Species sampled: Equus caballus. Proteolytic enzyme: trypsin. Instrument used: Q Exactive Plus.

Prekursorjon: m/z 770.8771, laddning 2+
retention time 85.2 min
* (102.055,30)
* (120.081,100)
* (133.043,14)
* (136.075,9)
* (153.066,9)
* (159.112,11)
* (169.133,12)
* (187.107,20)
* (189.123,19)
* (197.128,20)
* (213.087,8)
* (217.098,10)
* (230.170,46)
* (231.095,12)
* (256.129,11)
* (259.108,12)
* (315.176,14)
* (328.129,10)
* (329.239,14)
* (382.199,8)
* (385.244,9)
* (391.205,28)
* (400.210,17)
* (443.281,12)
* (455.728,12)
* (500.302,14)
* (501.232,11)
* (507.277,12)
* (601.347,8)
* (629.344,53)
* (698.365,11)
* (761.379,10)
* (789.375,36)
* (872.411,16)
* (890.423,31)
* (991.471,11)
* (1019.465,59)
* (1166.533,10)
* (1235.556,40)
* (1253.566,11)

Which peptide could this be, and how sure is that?
(tmt)-VNGEC(cam)TEFSVVA
Certainty: 0.99

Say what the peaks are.
189.12 (y2), 329.24 (b1), 443.28 (b2), 500.30 (b3), 629.34 (b4), 789.38 (b5), 890.42 (b6), 1019.47 (b7), 1166.53 (b8), 1253.57 (b9), 872.41 (b6-H2O), 1235.56 (b9-H2O), 601.35 (a4), 761.38 (a5), 991.47 (a7), 159.11 (internal-SV-CO), 187.11 (internal-SV), 213.09 (internal-TE-H2O), 231.10 (internal-TE), 102.06 (imm E), 120.08 (imm F), 133.04 (imm C(cam)), 230.17 (tag ion)